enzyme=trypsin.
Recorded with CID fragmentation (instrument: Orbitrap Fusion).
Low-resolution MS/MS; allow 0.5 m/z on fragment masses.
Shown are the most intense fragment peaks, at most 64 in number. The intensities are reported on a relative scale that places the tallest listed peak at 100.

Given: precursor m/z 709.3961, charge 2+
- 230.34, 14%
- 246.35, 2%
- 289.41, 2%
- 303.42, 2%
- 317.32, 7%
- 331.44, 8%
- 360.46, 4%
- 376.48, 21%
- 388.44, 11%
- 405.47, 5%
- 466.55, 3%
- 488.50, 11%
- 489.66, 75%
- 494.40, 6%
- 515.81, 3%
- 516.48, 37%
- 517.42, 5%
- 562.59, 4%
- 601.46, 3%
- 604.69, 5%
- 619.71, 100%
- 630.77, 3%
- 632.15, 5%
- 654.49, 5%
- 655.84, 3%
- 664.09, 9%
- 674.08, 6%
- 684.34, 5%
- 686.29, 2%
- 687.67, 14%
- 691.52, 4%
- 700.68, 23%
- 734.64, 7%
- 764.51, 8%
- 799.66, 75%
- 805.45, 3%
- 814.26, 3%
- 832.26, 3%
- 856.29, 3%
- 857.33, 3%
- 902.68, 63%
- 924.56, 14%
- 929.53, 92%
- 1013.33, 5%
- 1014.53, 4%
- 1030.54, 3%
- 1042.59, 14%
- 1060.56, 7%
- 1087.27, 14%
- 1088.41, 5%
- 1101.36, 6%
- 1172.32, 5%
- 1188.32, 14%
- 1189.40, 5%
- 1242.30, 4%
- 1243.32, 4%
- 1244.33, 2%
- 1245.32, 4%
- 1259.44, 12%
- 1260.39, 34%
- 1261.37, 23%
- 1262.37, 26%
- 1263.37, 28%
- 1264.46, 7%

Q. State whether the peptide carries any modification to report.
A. Yes. The peptide carries the following: a TMT 6/10/11-plex tag on the N-terminus and a TMT 6/10/11-plex tag on K9.

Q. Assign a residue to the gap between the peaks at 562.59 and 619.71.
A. The gap amounts to 57.12; the matching residue is glycine (G) at residue mass 57.02.

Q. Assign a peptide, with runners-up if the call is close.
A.
1. (+229.16)-SAQPADGWK(+229.16) | firm

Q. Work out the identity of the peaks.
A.
m/z 376.48: y1
m/z 562.59: y2
m/z 619.71: y3
m/z 734.64: y4
m/z 902.68: y6
m/z 317.32: b1
m/z 388.44: b2
m/z 516.48: b3
m/z 799.66: b6
m/z 1042.59: b8
m/z 601.46: y3-18
m/z 289.41: a1
m/z 360.46: a2
m/z 488.50: a3
m/z 700.68: precursor-18^2
m/z 517.42: b3 iso1

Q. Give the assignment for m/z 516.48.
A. For m/z 516.48, the assignment is b3: the first 3 residues (SAQ), charge 1+.

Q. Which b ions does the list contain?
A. b1, b2, b3, b6 and b8.